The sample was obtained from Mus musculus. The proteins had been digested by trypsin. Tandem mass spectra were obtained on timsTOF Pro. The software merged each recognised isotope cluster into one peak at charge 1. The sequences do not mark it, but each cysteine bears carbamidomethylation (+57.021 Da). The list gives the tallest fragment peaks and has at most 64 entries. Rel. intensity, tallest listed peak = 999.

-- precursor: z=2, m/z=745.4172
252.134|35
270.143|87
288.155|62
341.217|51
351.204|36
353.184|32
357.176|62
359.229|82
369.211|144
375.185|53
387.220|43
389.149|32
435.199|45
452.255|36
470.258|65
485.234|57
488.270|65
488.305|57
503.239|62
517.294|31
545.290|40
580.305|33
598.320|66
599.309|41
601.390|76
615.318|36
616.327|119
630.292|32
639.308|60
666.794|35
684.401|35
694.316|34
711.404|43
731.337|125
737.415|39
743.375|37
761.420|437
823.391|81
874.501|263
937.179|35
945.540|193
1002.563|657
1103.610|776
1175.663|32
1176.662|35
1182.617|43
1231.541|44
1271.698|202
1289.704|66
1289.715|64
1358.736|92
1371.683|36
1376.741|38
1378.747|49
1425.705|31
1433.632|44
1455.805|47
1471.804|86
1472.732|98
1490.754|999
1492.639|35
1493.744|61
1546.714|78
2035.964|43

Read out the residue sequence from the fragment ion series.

The precursor has m/z 745.4172 and charge 2+, which gives a neutral mass of 1488.820 Da.

y ladder from the C-terminus, baseline water + proton = 19.018:
y ion 488.305: +469.287 = a gap (residues unknown)
y ion 601.390: +113.085 = L/I
y ion 761.420: +160.030 = C(+57.02)
y ion 874.501: +113.081 = L/I
y ion 945.540: +71.039 = A
y ion 1002.563: +57.023 = G
y ion 1103.610: +101.047 = T
y ion 1289.715: +186.105 = a gap, perhaps S + V
y ion 1376.741: +87.026 = S
From the last y ion to the whole peptide (MH+): 113.09 = L/I

b fragments, read from the N-terminus, starting with one proton (1.007):
b ion 288.155: +287.148 = a gap, perhaps M + R
b ion 387.220: +99.065 = V
b ion 488.270: +101.050 = T
b ion 545.290: +57.020 = G
b ion 616.327: +71.037 = A

Across the two ladders, b 288.155 to the complement of y 1289.715: 87.04 = S

Putting the steps together: LSSVTGALCL{469.287}. This is not a full sequence. L stands for leucine or isoleucine, which have the same mass.

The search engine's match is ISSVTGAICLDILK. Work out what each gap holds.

DILK weighs 469.290, for the gap of 469.287.
Its calculated mass is 1488.822 Da, and the precursor gives 1488.820.

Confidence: 99%
Annotation: 270.14 [b3-H2O]; 288.16 [b3]; 359.23 [a4]; 369.21 [b4-H2O]; 375.19 [int(SSVT)]; 387.22 [b4]; 389.15 [int(CLD)]; 470.26 [b5-H2O]; 488.27 [b5]; 488.31 [y4]; 517.29 [a6]; 545.29 [b6]; 598.32 [b7-H2O]; 601.39 [y5]; 616.33 [b7]; 711.40 [b8-H2O]; 761.42 [y6]; 874.50 [y7]; 945.54 [y8]; 1002.56 [y9]; 1103.61 [y10]; 1271.70 [y12-H2O]; 1289.72 [y12]; 1358.74 [y13-H2O]; 1376.74 [y13]